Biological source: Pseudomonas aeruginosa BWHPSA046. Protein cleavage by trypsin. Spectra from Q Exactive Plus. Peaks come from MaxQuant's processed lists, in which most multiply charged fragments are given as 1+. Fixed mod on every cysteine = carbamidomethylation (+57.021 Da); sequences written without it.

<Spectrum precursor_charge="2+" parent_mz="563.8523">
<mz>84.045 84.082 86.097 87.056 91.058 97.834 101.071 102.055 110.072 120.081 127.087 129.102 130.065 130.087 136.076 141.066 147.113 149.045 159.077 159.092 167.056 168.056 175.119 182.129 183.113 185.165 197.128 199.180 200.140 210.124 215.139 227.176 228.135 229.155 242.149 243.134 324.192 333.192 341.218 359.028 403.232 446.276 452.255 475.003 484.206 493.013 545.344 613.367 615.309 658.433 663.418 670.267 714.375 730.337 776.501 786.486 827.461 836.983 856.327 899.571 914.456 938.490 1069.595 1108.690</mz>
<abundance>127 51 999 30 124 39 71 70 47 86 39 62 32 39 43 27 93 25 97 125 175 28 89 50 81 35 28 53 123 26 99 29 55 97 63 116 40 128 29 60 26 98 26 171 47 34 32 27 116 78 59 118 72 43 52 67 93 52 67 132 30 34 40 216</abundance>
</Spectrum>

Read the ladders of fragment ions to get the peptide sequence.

The precursor's neutral mass is 1125.690 Da, given m/z 563.8523 and charge 2+.

y series, C-terminal residue first, counted from water plus a proton (19.018):
y1 147.113: +128.095 = K
y2 333.192: +186.079 = W
y3 446.276: +113.084 = L/I
y4 545.344: +99.068 = V
y5 658.433: +113.089 = L/I
y6 786.486: +128.053 = Q
y7 899.571: +113.085 = L/I
Last y ion to MH+: 227.13 = possibly A + R, or L/I + N, or Q + V

Take a proton (1.007) as the start and read the b series from the N-terminus:
b2 228.135: +227.128 = possibly A + R, or L/I + N, or Q + V
b3 341.218: +113.083 = L/I

Putting the steps together: [227.128 Da]LQLVLWK. This is not a full sequence. L is written for L/I.

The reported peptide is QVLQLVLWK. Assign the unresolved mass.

Gap 227.128 -> QV (227.127)
The peptide's calculated mass is 1125.691 Da.

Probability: 99%
Interpreted peaks: 147.113: y1 | 333.192: y2 | 446.276: y3 | 545.344: y4 | 658.433: y5 | 786.486: y6 | 899.571: y7 | 228.135: b2 | 341.218: b3 | 129.102: y1-H2O | 130.087: y1-NH3 | 210.124: b2-H2O | 324.192: b3-NH3 | 452.255: b4-NH3 | 663.418: b6-H2O | 776.501: b7-H2O | 101.071: a1 | 200.140: a2 | 242.149: internal LQ | 84.045: imm. Q-NH3 | 84.082: imm. K-NH3 | 86.097: imm. L/I | 159.092: imm. W